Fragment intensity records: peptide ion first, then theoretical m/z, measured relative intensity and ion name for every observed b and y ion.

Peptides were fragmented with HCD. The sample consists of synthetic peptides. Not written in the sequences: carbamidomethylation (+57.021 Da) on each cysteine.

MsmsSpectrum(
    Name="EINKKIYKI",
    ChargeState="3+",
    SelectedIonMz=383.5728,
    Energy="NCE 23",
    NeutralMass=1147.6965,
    peakList=[(132.102, 70, "y1"), (243.140, 20, "b4++"), (260.197, 40, "y2"), (268.676, 40, "y4++"), (332.723, 20, "y5++"), (396.771, 30, "y6++"), (423.260, 130, "y3"), (453.792, 220, "y7++"), (509.308, 999, "b8++"), (536.344, 60, "y4"), (664.439, 20, "y5"), (889.514, 20, "b7")]
)

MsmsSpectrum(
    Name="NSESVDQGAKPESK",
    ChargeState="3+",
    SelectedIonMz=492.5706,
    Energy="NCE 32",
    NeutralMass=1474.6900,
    peakList=[(147.113, 160, "y1"), (202.082, 330, "b2"), (234.145, 679, "y2"), (331.125, 80, "b3"), (358.701, 90, "y7++"), (363.187, 30, "y3"), (422.730, 270, "y8++"), (460.240, 999, "y4"), (480.243, 509, "y9++"), (508.736, 20, "b10++"), (529.777, 270, "y10++"), (573.293, 829, "y11++"), (588.335, 140, "y5"), (637.815, 220, "y12++"), (659.372, 80, "y6"), (681.331, 190, "y13++"), (716.394, 509, "y7"), (844.452, 130, "y8"), (959.479, 350, "y9"), (1058.548, 60, "y10"), (1145.580, 30, "y11")]
)

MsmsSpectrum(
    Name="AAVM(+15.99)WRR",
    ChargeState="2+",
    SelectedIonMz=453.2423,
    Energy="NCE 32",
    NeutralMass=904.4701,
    peakList=[(143.081, 450, "b2"), (175.119, 999, "y1"), (242.150, 330, "b3"), (331.220, 60, "y2"), (332.671, 60, "y4++"), (382.205, 90, "y5++"), (389.185, 40, "b4"), (417.724, 100, "y6++"), (517.299, 360, "y3"), (664.335, 290, "y4"), (731.366, 80, "b6")]
)

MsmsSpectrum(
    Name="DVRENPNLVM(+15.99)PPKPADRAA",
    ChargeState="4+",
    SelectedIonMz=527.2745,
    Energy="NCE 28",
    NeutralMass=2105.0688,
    peakList=[(215.103, 40, "b2"), (300.659, 30, "y6++"), (307.648, 60, "b5++"), (317.193, 30, "y3"), (356.175, 60, "b6++"), (357.187, 40, "y10+++"), (371.204, 30, "b3"), (390.210, 20, "y11+++"), (413.196, 110, "b7++"), (427.904, 30, "y12+++"), (461.759, 699, "y9++"), (469.738, 100, "b8++"), (498.270, 769, "y14+++"), (500.246, 60, "b4"), (535.277, 969, "y10++"), (536.284, 110, "y15+++"), (584.811, 709, "y11++"), (600.310, 140, "y6"), (614.289, 999, "b5"), (631.332, 100, "y17+++"), (641.353, 569, "y12++"), (698.374, 170, "y13++"), (746.901, 40, "y14++"), (825.385, 130, "b7"), (922.510, 130, "y9"), (938.469, 20, "b8")]
)

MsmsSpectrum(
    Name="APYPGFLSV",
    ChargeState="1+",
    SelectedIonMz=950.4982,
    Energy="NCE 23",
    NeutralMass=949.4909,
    peakList=[(332.160, 10, "b3"), (429.213, 10, "b4"), (619.345, 999, "y6"), (633.303, 140, "b6"), (746.387, 300, "b7"), (782.408, 190, "y7"), (833.419, 100, "b8"), (879.461, 40, "y8")]
)

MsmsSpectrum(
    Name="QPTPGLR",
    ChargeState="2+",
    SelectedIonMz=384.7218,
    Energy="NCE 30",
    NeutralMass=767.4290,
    peakList=[(175.119, 240, "y1"), (221.642, 529, "y4++"), (226.119, 10, "b2"), (272.166, 40, "y5++"), (288.203, 50, "y2"), (320.692, 10, "y6++"), (345.224, 290, "y3"), (442.277, 999, "y4"), (543.325, 490, "y5"), (594.325, 20, "b6"), (640.378, 50, "y6")]
)

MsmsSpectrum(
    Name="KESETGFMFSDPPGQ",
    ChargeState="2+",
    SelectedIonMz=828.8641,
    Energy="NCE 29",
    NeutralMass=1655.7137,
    peakList=[(147.076, 130, "y1"), (204.098, 50, "y2"), (258.145, 10, "b2"), (301.151, 290, "y3"), (398.203, 999, "y4"), (474.219, 20, "b4"), (513.230, 40, "y5"), (575.267, 30, "b5"), (632.289, 20, "b6"), (747.331, 20, "y7"), (779.357, 70, "b7"), (878.371, 10, "y8"), (910.398, 80, "b8"), (1057.466, 40, "b9"), (1144.498, 30, "b10"), (1259.525, 210, "b11"), (1356.578, 20, "b12")]
)

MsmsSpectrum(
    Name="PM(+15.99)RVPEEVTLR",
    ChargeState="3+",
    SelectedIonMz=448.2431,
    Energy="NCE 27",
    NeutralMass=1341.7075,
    peakList=[(175.119, 150, "y1"), (195.129, 20, "y3++"), (201.102, 70, "b3++"), (244.663, 30, "y4++"), (245.095, 30, "b2"), (250.636, 200, "b4++"), (288.203, 120, "y2"), (299.163, 90, "b5++"), (363.684, 390, "b6++"), (389.251, 629, "y3"), (401.197, 100, "b3"), (422.232, 220, "y7++"), (428.205, 569, "b7++"), (477.739, 90, "b8++"), (488.319, 529, "y4"), (500.265, 180, "b4"), (528.263, 80, "b9++"), (549.817, 380, "y9++"), (617.362, 519, "y5"), (623.335, 999, "y10++"), (726.360, 80, "b6"), (746.404, 200, "y6"), (843.457, 190, "y7"), (855.403, 130, "b7"), (942.525, 30, "y8")]
)

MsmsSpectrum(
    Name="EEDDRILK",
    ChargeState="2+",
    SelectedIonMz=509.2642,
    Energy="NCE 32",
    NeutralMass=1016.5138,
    peakList=[(147.113, 879, "y1"), (259.092, 110, "b2"), (260.197, 400, "y2"), (265.195, 80, "y4++"), (322.708, 180, "y5++"), (373.281, 50, "y3"), (380.222, 120, "y6++"), (444.743, 200, "y7++"), (529.382, 210, "y4"), (644.409, 300, "y5"), (645.247, 200, "b5"), (758.332, 290, "b6"), (759.436, 999, "y6"), (871.416, 519, "b7"), (888.479, 150, "y7")]
)

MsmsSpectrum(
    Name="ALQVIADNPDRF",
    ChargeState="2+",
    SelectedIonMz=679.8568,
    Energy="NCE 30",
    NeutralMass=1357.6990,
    peakList=[(185.128, 250, "b2"), (313.187, 999, "b3"), (322.187, 140, "y2"), (412.255, 490, "b4"), (437.214, 20, "y3"), (474.233, 20, "y8++"), (525.340, 80, "b5"), (534.267, 250, "y4"), (587.796, 20, "y10++"), (596.377, 30, "b6"), (648.310, 420, "y5"), (763.337, 340, "y6"), (834.374, 939, "y7"), (947.458, 969, "y8"), (1046.526, 549, "y9"), (1174.585, 120, "y10")]
)

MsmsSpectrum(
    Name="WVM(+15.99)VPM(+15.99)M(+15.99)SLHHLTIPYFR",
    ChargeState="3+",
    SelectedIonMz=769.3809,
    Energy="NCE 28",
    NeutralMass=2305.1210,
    peakList=[(175.119, 62, "y1"), (243.129, 94, "y3++"), (286.155, 198, "b2"), (433.190, 510, "b3"), (523.793, 42, "y8++"), (532.259, 125, "b4"), (582.303, 239, "y4"), (692.380, 10, "y11++"), (695.388, 42, "y5"), (755.854, 10, "b12++"), (796.435, 104, "y6"), (887.942, 999, "y14++"), (909.519, 73, "y7"), (937.476, 219, "y15++"), (1010.994, 323, "y16++"), (1046.578, 83, "y8"), (1060.528, 52, "y17++"), (1183.637, 42, "y9")]
)

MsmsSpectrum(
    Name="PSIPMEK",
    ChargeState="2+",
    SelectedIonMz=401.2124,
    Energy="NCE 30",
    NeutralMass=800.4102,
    peakList=[(147.113, 120, "y1"), (185.092, 300, "b2"), (276.155, 180, "y2"), (298.176, 70, "b3"), (395.229, 50, "b4"), (407.196, 90, "y3"), (504.249, 999, "y4"), (526.269, 10, "b5"), (617.333, 150, "y5"), (704.365, 310, "y6")]
)

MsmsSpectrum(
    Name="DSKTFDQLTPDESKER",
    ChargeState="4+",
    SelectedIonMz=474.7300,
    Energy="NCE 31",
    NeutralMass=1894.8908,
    peakList=[(175.119, 130, "y1"), (203.066, 30, "b2"), (260.148, 50, "y4++"), (287.475, 40, "y7+++"), (304.162, 50, "y2"), (321.158, 20, "y8+++"), (324.669, 20, "y5++"), (331.161, 20, "b3"), (347.656, 30, "b6++"), (382.183, 70, "y6++"), (411.685, 20, "b7++"), (430.709, 999, "y7++"), (432.209, 50, "b4"), (432.257, 20, "y3"), (481.233, 400, "y8++"), (519.289, 80, "y4"), (537.775, 40, "y9++"), (579.277, 50, "b5"), (594.295, 10, "y15+++"), (648.331, 120, "y5"), (694.304, 80, "b6"), (763.358, 160, "y6"), (822.363, 40, "b7"), (860.411, 150, "y7"), (861.397, 50, "b15++"), (961.458, 10, "y8")]
)

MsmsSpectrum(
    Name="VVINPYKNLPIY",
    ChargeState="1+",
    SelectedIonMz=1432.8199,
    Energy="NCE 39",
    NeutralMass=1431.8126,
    peakList=[(199.144, 999, "b2"), (295.165, 60, "y2"), (312.228, 270, "b3"), (392.218, 150, "y3"), (426.271, 300, "b4"), (505.302, 50, "y4"), (523.324, 130, "b5"), (686.387, 30, "b6"), (814.482, 20, "b7"), (910.503, 80, "y7"), (928.525, 110, "b8"), (1041.609, 20, "b9")]
)